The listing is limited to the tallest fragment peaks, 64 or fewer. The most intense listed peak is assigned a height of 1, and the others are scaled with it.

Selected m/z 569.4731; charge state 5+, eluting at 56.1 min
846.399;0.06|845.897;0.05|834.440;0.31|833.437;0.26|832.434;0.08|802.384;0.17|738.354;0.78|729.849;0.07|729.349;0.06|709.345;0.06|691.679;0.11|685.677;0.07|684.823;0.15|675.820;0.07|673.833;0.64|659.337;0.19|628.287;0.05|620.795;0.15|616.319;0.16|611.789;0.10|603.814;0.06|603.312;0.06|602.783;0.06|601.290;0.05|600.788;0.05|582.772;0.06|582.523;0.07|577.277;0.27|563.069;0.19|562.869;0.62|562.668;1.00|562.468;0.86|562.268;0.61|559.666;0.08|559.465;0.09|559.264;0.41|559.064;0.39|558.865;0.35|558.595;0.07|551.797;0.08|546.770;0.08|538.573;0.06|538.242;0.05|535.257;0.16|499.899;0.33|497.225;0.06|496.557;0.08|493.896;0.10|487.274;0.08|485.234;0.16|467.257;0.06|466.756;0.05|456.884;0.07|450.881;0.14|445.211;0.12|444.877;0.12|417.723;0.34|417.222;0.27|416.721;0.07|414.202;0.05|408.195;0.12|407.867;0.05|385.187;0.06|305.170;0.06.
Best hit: ASHHIYPYPSSQEDEEWLRPVM(ox)R, 90%
Mods: oxidation on M22
Formula: C126H183N35O39S
Calculated mass: 2842.3133 Da
From protein: SWI/SNF complex subunit SMARCC1 (Smarcc1, P97496)
Protein positions: 201-223
Protein's organism: Mus musculus
Observed mass: 2842.329 Da
Order not fixed by the main ion series: A1-Y6, P7-Y8, P9-S10, W17-R23
Assigned peaks:
- 385.187: b10+++
- 414.202: b11+++
- 445.211: int PYPS
- 456.884: b12+++
- 485.234: b8++
- 487.274: y7++
- 499.899: b13+++
- 535.257: y12+++
- 538.242: b14+++
- 538.573: b14+++ 13C
- 551.797: y8++
- 577.277: b10++
- 611.789: b11-H2O++
- 616.319: y9++
- 620.795: b11++
- 673.833: y10++
- 675.820: b12-H2O++
- 684.823: b12++
- 709.345: b6
- 729.349: y11-H2O++
- 729.849: y11-H2O++ 13C
- 738.354: y11++
- 802.384: y12++
- 845.897: y13++
- 846.399: y13++ 13C

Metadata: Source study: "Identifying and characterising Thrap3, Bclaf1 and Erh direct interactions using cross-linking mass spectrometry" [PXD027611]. The sample analysed here came from Mus musculus. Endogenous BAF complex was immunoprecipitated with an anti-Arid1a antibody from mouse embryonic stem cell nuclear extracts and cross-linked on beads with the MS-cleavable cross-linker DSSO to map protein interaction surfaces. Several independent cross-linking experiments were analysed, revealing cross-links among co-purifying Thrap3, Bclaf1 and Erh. Recorded for this sample: strain: mouse embryonic stem cells; material: nuclear extract; treatment: DSSO cross-linking; extract: anti-ARID1A immunoprecipitation, high-pH reversed-phase fractionated. The protease here was trypsin. For these measurements the instrument was Orbitrap Fusion Lumos and fragmentation was done by CID.